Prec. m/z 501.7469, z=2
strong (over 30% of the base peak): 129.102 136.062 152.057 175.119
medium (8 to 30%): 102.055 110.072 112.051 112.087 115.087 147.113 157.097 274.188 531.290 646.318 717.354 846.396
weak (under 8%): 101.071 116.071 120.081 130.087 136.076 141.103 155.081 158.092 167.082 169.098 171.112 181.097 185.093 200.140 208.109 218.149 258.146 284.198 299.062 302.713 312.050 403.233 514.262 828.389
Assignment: GVEADQEVR
Match confidence: confident
Modified residues: none
Share of listed intensity explained: 56%
Backbone bonds with an ion: 7 of 8
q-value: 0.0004
From protein: Inhibitor I9 domain-containing protein (NCU16822, V5INN0)
Residues: 105-113
Species: Neurospora crassa
Measured neutral mass: 1001.479 Da
Order not fixed by the main ion series: G1-V2
What each peak is: [(101.071, "Q immonium"), (102.055, "E immonium"), (112.087, "R-NH3 immonium"), (129.102, "a2+"), (157.097, "b2+"), (158.092, "y1-NH3+"), (175.119, "y1+"), (258.146, "a3+"), (274.188, "y2+"), (403.233, "y3+"), (514.262, "y4-NH3+"), (531.290, "y4+"), (646.318, "y5+"), (717.354, "y6+"), (846.396, "y7+")]

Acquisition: The analysed material came from Neurospora crassa. Experimental condition: strain: FGSC 2489; genotype: wild type; medium: Vogel's salts, pre-grown on 2% sucrose; treatment: glucomannodextrins; dose: 2 mM; time: 2 minute; extract: IMAC phosphopeptide enrichment. Cleaved with trypsin. Source instrument: Q Exactive.